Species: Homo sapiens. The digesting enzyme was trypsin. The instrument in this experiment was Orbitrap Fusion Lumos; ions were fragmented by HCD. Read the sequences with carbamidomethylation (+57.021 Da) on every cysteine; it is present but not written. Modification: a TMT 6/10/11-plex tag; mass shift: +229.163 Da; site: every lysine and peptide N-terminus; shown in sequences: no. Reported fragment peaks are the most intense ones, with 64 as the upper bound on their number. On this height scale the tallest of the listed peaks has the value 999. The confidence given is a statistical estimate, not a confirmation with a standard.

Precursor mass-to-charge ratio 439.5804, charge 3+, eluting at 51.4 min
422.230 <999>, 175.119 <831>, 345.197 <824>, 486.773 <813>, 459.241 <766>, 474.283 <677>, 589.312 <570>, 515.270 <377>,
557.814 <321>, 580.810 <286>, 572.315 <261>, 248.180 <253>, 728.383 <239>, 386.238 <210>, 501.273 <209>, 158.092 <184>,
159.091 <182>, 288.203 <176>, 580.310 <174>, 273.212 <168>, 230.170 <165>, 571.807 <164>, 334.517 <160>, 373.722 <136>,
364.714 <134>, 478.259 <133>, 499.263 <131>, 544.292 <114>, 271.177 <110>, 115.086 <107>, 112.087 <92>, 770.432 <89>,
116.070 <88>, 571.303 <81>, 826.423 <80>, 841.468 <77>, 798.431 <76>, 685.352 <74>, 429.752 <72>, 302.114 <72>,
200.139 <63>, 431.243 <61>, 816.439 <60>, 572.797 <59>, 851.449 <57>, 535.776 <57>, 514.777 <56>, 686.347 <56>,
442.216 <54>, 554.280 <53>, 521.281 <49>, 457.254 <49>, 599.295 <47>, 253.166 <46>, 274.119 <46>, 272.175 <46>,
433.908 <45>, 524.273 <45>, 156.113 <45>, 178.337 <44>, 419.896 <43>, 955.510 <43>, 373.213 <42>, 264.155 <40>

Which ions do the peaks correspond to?
175.119: y1; 288.203: y2; 474.283: y3; 589.312: y4; 373.213: y5²⁺; 429.752: y6²⁺; 486.773: y7²⁺; 345.197: b1; 459.241: b2; 364.714: b4²⁺; 422.230: b5²⁺; 515.270: b6²⁺; 571.807: b7²⁺; 158.092: y1-NH3; 271.177: y2-NH3; 457.254: y3-NH3; 571.303: y4-H2O; 728.383: y5-NH3; 841.468: y6-NH3; 955.510: y7-NH3; 478.259: y7-NH3²⁺; 442.216: b2-NH3; 826.423: b5-NH3; 431.243: a2; 433.908: precursor-NH3³⁺; 274.119: DW-CO internal; 302.114: DW internal; 499.263: NLRD internal; 112.087: imm(R-NH3); 159.091: imm(W); 230.170: cleaved tag

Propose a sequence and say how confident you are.
N[Deamidated]NLRDWLR, probability 99%

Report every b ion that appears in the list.
b1, b2, b4, b5, b6 and b7.

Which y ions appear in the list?
y1, y2, y3, y4, y5, y6 and y7.

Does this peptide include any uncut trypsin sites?
Yes, 1: after R4.